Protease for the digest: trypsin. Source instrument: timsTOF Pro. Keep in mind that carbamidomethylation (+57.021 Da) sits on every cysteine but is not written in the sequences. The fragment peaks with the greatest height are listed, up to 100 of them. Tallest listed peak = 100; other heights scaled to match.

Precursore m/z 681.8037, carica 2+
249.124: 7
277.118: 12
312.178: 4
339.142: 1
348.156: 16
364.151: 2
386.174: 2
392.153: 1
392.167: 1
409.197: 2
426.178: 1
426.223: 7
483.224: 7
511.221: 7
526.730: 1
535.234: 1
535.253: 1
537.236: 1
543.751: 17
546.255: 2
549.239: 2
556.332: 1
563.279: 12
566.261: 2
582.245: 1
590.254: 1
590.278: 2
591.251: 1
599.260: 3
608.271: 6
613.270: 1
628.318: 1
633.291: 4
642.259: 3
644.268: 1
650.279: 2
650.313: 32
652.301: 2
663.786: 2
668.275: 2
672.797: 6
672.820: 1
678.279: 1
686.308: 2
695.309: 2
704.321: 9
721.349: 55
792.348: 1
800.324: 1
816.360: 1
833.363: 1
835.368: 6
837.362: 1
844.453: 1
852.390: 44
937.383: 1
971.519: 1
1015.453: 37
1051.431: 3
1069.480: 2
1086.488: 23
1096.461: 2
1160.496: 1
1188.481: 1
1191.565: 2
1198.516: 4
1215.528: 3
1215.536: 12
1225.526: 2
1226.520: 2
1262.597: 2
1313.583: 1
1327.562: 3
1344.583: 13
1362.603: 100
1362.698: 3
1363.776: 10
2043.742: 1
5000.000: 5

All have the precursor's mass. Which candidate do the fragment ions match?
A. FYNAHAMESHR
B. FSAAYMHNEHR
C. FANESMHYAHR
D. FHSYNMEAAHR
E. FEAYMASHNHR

E; FEAYMASHNHR.

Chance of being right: 0.99
Fragment ions: a2+ = 249.12 | b2+ = 277.12 | y2+ = 312.18 | SHN internal = 339.14 | b3+ = 348.16 | EAY internal = 364.15 | y3-NH3+ = 409.20 | y3+ = 426.22 | a4+ = 483.22 | b4+ = 511.22 | y9-NH3++ = 535.23 | y9++ = 543.75 | y4-NH3+ = 546.26 | y4+ = 563.28 | y10-H2O++ = 599.26 | y10++ = 608.27 | y5-NH3+ = 633.29 | b5+ = 642.26 | y5+ = 650.31 | p-H2O++ = 672.80 | y6-NH3+ = 704.32 | y6+ = 721.35 | b7+ = 800.32 | y7-NH3+ = 835.37 | y7+ = 852.39 | b8+ = 937.38 | y8+ = 1015.45 | b9+ = 1051.43 | y9+ = 1086.49 | a10+ = 1160.50 | b10+ = 1188.48 | y10-NH3+ = 1198.52 | y10+ = 1215.54 | p+ = 1362.60